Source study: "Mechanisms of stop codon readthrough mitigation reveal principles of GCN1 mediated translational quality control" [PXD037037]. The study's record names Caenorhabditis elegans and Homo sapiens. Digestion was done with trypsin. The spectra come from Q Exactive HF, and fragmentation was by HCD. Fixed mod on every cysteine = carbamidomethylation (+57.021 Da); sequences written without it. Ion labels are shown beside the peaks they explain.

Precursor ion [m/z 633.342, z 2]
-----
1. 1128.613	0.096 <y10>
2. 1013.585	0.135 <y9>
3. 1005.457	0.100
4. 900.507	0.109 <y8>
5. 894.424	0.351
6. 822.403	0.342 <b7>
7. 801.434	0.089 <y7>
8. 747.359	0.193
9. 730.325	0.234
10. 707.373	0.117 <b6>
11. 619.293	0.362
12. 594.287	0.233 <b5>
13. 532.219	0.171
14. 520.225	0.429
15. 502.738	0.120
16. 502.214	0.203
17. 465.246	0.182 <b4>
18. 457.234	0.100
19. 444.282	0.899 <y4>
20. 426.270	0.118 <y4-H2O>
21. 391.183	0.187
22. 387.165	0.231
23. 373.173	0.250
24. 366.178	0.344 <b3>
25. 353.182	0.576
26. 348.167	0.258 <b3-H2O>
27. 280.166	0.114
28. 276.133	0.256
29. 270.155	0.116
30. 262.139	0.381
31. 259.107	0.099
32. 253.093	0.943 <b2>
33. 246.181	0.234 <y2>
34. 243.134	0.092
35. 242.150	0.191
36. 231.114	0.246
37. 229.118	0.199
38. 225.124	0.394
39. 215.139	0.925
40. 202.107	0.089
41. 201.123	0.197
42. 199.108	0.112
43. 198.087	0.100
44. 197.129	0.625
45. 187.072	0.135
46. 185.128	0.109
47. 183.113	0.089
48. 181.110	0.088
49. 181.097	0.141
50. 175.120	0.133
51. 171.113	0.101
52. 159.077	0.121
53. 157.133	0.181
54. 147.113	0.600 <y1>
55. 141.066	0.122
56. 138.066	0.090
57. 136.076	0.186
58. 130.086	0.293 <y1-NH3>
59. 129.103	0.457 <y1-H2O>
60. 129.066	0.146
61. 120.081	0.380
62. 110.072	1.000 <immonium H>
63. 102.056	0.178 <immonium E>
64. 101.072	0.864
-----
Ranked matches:
1. HDIVEIDPTVK - 99%
Molecular formula: C56H92N14O19 | Theoretical neutral mass: 1264.6663 Da | Explained intensity: 39% | Bonds covered: 9 of 10 | Species: Caenorhabditis elegans | Measured neutral mass: 1264.669 Da | Residues the ladder does not order: P8-T9
Likely co-fragmented peptide: ELQFQVEEDK/2 at m/z 632.81, with b2 (243.13), y2 (262.14), y3 (391.18), y4 (520.23), y5 (619.29), y7 (894.42)